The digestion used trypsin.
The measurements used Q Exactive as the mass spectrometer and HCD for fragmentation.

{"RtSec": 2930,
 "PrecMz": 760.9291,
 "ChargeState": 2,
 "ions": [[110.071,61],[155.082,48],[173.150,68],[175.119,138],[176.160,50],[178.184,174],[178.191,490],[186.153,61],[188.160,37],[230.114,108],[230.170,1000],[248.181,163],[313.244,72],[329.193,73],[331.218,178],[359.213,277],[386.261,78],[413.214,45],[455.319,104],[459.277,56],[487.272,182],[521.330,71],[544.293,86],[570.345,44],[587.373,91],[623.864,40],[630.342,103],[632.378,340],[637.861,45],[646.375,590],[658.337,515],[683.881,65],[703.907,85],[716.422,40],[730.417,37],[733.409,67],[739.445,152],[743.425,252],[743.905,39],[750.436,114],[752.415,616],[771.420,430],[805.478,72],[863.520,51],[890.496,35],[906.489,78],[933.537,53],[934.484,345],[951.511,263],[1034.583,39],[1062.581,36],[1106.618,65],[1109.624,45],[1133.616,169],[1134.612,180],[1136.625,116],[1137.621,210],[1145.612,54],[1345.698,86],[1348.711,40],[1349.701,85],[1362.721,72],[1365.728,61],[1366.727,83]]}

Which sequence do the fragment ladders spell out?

A precursor at m/z 760.9291 with charge 2+ means a neutral mass of 1519.844 Da.

y series, reading in from the C-terminus, initial value water plus a proton (19.018):
y2 230.114: +211.096 = a gap (could be N + P, in either order)
y3 587.373: +357.259 = K(+229.16)
y4 750.436: +163.063 = Y
y5 863.520: +113.084 = L/I
y7 1034.583: +171.063 = a gap (could be G + N, in either order)
From the final y ion to the whole peptide (MH+): 486.27 = a gap (could be A + W, or E + Q, after taking off the terminal +229.16, in either order)

b ladder (N-terminus first), start = proton (1.007):
b1 359.213: +358.206 = E with the terminal +229.16
b2 487.272: +128.059 = Q
b3 544.293: +57.021 = G
b4 658.337: +114.044 = N
b5 771.420: +113.083 = L/I
b6 934.484: +163.064 = Y
From the last b ion to the whole peptide (MH+, less water): 568.36 = an open gap

The steps fix (+229.16)-EQGNLYK(+229.16)[211.096 Da], where a mass stands for residues that they leave open. I and L are not distinguished.

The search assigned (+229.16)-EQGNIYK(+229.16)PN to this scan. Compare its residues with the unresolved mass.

211.096 = PN (calculated 211.096)
The whole peptide comes to 1519.840 Da, against 1519.844 measured.

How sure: 99%
Ion assignments:
- 230.17: cleaved tag
- 752.42: prec-17(2+)
- 646.38: b7(2+)
- 658.34: b4
- 771.42: b5
- 934.48: b6
- 359.21: b1
- 743.43: a5
- 487.27: b2
- 331.22: a1
- 750.44: y4
- 230.11: y2
- 455.32: internal K(+229.16)P
- 630.34: a4
- 587.37: y3
- 544.29: b3
- 906.49: a6
- 521.33: internal YK(+229.16)
- 733.41: y4-17
- 459.28: a2
- 1145.61: y8-17
- 863.52: y5
- 413.21: internal QGNI
- 637.86: b7-17(2+)
- 570.35: y3-17
- 1034.58: y7